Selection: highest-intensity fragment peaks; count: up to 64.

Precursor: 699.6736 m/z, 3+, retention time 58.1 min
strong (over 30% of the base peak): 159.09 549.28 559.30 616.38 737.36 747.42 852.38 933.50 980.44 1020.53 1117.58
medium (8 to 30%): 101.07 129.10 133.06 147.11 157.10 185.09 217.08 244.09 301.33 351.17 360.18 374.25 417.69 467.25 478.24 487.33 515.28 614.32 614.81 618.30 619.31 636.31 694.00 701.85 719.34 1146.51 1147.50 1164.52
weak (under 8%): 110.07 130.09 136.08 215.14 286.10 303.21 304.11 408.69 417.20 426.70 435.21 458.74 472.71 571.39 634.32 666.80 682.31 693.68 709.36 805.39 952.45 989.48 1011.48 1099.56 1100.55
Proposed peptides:
- RASYASTDQPSWMELARK, probability 90%
Modifications: none
Theoretical neutral mass: 2096.0109 Da
Intensity explained: 87%
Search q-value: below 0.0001
Protein match: Capping protein inhibiting regulator of actin like (Cracdl, E9Q3M9)
Protein's organism: Mus musculus
Explained peaks:
101.07: immonium Q
129.10: y1-H2O
130.09: y1-NH3
136.08: immonium Y
147.11: y1
157.10: int. PS-CO
159.09: immonium W
185.09: int. PS
217.08: int. TD
244.09: int. DQ
286.10: int. STD-H2O
303.21: y2
304.11: int. STD
360.18: b7-H2O++
374.25: y3
417.69: b8-H2O++
426.70: b8++
458.74: y7-NH3++
467.25: y7++
478.24: b4
487.33: y4
549.28: b5
559.30: y9++
614.32: y10-H2O++
614.81: y10-NH3++
616.38: y5
618.30: b6-H2O
636.31: b6
666.80: b12-H2O++
693.68: prec-H2O+++
694.00: prec-NH3+++
709.36: a7
719.34: b7-H2O
737.36: b7
747.42: y6
852.38: b8
933.50: y7
952.45: a9
980.44: b9
1020.53: y8
1100.55: y9-NH3
1117.58: y9
1146.51: b11-H2O
1147.50: b11-NH3
1164.52: b11

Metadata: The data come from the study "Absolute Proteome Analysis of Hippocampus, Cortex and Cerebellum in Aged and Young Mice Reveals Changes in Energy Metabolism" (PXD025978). Species: Mus musculus. Experimental condition: strain: C57BL/10J; extract: SDS lysate, MED FASP LysC and trypsin digest. Digestion protease: trypsin. Fragmentation was carried out by HCD, with Q Exactive HF as the instrument.